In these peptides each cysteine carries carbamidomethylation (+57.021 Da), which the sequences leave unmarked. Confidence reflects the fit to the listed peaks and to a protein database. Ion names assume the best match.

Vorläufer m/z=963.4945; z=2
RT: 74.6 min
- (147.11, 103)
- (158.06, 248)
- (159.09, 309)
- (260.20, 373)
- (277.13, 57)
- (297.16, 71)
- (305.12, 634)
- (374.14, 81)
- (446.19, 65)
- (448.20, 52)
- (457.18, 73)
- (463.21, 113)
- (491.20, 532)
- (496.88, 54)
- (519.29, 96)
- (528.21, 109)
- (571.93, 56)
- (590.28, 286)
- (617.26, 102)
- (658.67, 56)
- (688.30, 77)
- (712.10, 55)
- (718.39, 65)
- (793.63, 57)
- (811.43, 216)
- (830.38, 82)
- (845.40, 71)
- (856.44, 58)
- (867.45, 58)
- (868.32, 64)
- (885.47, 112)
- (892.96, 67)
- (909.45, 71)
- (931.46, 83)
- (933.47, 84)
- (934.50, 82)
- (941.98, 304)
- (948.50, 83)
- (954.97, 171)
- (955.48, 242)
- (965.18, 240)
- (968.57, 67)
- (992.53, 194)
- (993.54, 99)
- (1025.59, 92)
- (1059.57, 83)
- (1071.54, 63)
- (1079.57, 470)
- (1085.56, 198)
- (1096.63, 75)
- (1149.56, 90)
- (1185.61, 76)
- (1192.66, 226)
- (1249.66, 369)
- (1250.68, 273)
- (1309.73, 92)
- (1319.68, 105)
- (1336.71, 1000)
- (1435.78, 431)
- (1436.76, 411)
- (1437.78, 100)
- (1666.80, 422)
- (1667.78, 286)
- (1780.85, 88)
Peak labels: 147.11 y1 +K, 260.20 y2 +L, 992.53 y9, 1079.57 y10 +S, 1192.66 y11 +L, 1249.66 y12 +G, 1336.71 y13 +S, 1435.78 y14 +V, 718.39 y14^2, 811.43 y15^2 +W, 158.06 b1 +[Carbamyl]-N, 305.12 b2 +F, 491.20 b3 +W, 590.28 b4 +V, 1666.80 b15, 1319.68 y13-NH3, 830.38 b7-NH3, 277.13 a2, 463.21 a3, 954.97 parent-NH3^2, 159.09 imm. W
Match: [Carbamyl]-NFWVSGLSSTTRATDLK
Reliability: 99%
Modified residues: carbamylation on the N-terminus
Monoisotopic mass: 1924.9643 Da
Error: +5.3 ppm
Share of listed intensity explained: 58%
Bond coverage: 10 of 16
Protein's organism: Homo sapiens
Precursor neutral mass: 1924.974 Da

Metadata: The sample material stems from Homo sapiens. Sample conditions: strain: U2OS; treatment: hydroxyurea; time: 24 h; extract: His10-SUMO-2 conjugate purification (denaturing). The sample was digested using trypsin. Fragmentation was carried out by HCD.